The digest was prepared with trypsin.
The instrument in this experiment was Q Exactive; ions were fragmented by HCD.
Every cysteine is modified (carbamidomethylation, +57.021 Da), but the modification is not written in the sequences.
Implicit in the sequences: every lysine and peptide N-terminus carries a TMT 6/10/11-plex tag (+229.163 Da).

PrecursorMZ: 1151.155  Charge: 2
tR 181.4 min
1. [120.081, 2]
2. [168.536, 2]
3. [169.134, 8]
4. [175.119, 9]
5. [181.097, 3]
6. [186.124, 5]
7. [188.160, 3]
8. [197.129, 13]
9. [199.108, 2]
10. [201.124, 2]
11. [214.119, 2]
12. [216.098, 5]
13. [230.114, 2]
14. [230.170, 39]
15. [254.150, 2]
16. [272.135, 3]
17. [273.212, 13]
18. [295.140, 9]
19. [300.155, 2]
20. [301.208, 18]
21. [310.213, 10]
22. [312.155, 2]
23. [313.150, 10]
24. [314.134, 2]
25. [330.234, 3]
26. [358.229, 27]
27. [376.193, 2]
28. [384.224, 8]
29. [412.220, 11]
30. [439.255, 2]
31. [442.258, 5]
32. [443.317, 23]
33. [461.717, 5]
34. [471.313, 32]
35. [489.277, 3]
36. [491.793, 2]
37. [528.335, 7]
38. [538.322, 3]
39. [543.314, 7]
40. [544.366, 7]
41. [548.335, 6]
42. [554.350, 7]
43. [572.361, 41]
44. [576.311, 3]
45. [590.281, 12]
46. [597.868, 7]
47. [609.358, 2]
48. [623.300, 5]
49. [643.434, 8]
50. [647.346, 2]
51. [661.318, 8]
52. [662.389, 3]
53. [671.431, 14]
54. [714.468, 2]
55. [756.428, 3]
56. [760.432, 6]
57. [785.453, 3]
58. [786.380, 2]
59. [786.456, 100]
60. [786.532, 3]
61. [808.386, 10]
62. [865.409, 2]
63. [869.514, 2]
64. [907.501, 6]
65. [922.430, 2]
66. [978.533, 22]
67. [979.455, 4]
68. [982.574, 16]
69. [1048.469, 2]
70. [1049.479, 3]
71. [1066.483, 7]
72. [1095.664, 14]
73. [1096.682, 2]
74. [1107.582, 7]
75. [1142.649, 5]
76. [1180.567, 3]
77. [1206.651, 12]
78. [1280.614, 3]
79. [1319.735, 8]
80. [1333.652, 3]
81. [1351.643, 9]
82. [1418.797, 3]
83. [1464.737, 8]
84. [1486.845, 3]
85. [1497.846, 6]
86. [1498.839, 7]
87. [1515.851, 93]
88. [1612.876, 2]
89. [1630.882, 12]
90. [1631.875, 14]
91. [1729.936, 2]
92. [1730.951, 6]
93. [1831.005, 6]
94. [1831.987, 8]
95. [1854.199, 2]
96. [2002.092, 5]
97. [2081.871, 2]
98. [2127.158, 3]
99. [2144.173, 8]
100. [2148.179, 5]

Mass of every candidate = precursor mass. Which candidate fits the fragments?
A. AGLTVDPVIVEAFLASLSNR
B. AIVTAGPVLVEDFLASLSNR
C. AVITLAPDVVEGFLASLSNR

A fits best.

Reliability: 0.99
Peak assignments: 120.081 (imm. F) | 169.134 (int PV-CO) | 175.119 (y1) | 197.129 (int PV) | 201.124 (int TV) | 230.170 (tag ion) | 272.135 (y2-NH3) | 273.212 (a1) | 300.155 (int VEA) | 301.208 (b1) | 310.213 (int PVI) | 312.155 (int VDP) | 330.234 (a2) | 358.229 (b2) | 376.193 (y3) | 443.317 (a3) | 471.313 (b3) | 489.277 (y4) | 538.322 (int PVIVE) | 544.366 (a4) | 554.350 (b4-H2O) | 572.361 (b4) | 576.311 (y5) | 609.358 (int PVIVEA) | 643.434 (a5) | 647.346 (y6) | 671.431 (b5) | 760.432 (y7) | 786.456 (b6) | 907.501 (y8) | 978.533 (y9) | 982.574 (b8) | 1095.664 (b9) | 1107.582 (y10) | 1142.649 (precursor-NH3++) | 1206.651 (y11) | 1319.735 (y12) | 1418.797 (y13) | 1497.846 (y14-H2O) | 1498.839 (y14-NH3) | 1515.851 (y14) | 1612.876 (y15-H2O) | 1630.882 (y15) | 1631.875 (y15 M+1) | 1729.936 (y16) | 1831.005 (y17)